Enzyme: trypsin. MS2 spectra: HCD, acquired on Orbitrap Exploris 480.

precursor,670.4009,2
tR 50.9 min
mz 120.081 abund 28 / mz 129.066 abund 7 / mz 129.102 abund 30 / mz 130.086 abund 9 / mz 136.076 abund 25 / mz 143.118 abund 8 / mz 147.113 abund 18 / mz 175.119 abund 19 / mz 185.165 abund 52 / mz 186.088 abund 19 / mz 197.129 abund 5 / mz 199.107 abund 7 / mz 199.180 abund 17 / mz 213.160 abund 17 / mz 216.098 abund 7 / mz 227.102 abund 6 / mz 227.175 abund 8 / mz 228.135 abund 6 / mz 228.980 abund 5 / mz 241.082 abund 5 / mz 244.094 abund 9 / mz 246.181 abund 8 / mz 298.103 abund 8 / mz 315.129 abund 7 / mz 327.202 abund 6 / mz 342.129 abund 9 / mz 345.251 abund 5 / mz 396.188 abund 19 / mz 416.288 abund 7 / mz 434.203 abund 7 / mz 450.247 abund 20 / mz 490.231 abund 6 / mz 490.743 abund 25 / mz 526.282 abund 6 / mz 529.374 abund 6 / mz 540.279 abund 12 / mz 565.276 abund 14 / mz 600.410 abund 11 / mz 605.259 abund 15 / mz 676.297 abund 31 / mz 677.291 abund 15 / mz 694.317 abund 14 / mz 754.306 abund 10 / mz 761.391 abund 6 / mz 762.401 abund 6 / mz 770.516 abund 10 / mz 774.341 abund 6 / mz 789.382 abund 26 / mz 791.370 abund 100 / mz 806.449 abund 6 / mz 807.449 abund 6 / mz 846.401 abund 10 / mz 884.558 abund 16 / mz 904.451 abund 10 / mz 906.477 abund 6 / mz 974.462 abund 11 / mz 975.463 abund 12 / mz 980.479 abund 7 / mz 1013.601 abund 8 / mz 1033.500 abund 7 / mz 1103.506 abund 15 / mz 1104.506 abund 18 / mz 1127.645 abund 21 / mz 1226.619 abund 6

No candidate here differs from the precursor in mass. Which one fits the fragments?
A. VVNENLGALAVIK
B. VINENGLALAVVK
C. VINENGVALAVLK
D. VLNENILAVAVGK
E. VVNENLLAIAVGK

Candidate B: VINENGLALAVVK.

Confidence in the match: very high, 99%
Identified fragments:
- 185.17: a2
- 129.10: y1-H2O
- 1127.65: y11
- 147.11: y1
- 213.16: b2
- 884.56: y9
- 600.41: y6
- 770.52: y8
- 130.09: y1-NH3
- 246.18: y2
- 1013.60: y10
- 416.29: y4
- 327.20: b3
- 529.37: y5
- 345.25: y3